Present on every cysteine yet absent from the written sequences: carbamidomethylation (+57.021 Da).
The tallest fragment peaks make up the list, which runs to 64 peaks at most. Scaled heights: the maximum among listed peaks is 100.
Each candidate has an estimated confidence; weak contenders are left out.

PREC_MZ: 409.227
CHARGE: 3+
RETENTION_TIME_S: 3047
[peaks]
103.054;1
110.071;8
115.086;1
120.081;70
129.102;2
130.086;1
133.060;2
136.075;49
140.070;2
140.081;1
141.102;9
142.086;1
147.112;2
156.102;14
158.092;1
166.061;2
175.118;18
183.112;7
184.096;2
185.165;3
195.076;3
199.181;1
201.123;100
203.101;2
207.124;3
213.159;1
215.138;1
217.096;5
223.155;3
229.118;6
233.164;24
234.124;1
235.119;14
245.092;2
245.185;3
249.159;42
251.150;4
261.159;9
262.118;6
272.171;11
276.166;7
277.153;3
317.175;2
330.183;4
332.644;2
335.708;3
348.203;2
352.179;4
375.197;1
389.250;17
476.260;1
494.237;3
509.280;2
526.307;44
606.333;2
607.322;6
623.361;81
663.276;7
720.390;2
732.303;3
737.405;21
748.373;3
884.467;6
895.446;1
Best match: DILFNPHITR
Probability correct: 99%
Elemental formula: C56H88N16O15
Protein: Topo IIA-type catalytic domain-containing protein (HMPREF9195_00216, A0AA87NT65)
Observed mass: 1224.659 Da
What each peak is: 110.071 -> imm H; 120.081 -> imm F; 158.092 -> y1-NH3; 175.118 -> y1; 201.123 -> a2; 207.124 -> int PH-CO; 215.138 -> int IT; 223.155 -> int HI-CO; 229.118 -> b2; 233.164 -> int LF-CO; 234.124 -> int FN-CO; 235.119 -> int PH; 251.150 -> int HI; 261.159 -> int LF; 262.118 -> int FN; 276.166 -> y2; 348.203 -> int PHI; 389.250 -> y3; 509.280 -> y4-NH3; 526.307 -> y4; 606.333 -> y5-NH3; 623.361 -> y5; 737.405 -> y6; 884.467 -> y7

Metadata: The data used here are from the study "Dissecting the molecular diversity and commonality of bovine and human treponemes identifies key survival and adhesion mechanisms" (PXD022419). Recorded for this sample: material: cell pellet. Digestion was done with trypsin. Spectra were acquired on Q Exactive.